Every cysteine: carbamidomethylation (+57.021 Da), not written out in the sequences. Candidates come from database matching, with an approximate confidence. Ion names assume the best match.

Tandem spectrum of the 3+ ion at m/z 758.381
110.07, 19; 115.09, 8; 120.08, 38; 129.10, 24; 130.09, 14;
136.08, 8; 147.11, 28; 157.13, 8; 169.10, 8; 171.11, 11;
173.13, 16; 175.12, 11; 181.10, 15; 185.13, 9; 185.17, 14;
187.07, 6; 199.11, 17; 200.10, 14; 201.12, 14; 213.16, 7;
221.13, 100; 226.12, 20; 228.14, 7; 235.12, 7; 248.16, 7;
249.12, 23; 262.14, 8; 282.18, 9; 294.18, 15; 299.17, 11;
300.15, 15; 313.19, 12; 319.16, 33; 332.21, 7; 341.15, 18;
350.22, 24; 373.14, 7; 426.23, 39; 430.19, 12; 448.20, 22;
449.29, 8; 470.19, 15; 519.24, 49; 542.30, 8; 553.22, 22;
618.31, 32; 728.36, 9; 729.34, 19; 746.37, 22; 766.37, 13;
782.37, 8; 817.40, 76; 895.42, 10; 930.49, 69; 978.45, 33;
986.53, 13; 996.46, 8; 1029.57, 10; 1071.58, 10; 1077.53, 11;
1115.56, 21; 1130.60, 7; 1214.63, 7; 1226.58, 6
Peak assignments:
ion	m/z
imm(F)	120.08
y1-H2O	129.10
y1-NH3	130.09
y1	147.11
int IA-CO	157.13
int VA	171.11
int TV-CO	173.13
int PT-H2O	181.10
int IA	185.13
int VI-CO	185.17
int EG	187.07
int PT	199.11
int AQ	200.10
int TV	201.12
int VI	213.16
a2	221.13
int PQ	226.12
int IN	228.14
b2	249.12
y2	262.14
int AQV	299.17
int VAE	300.15
int IAQ	313.19
y3	319.16
int PQD	341.15
int QDE	373.14
int PTIN	426.23
y4-H2O	430.19
y4	448.20
int PQDE	470.19
y5	519.24
b5-H2O	542.30
y6	618.31
y7-H2O	728.36
y7-NH3	729.34
y7	746.37
y8	817.40
y9	930.49
y10	1029.57
y11	1130.60
b11-H2O	1226.58
Top candidate: TFPTINPQDETVIAQVAEGDK
Estimated confidence: 99%
Close rivals: none close
Molecular formula: C99H157N25O36; Monoisotopic mass: 2272.1223 Da; Explained intensity: 75%; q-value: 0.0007; Observed mass: 2272.121 Da

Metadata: Species in the dataset: Spodoptera frugiperda and Trichoplusia ni. Experimental condition: strain: Sf21; material: cells; extract: tryptic peptides, high pH reversed-phase prefractionated; method: MaxQuant Andromeda peak list, HCD FTMS. The proteins had been digested by trypsin. Charge deconvolution was applied to those fragments whose charge was readable.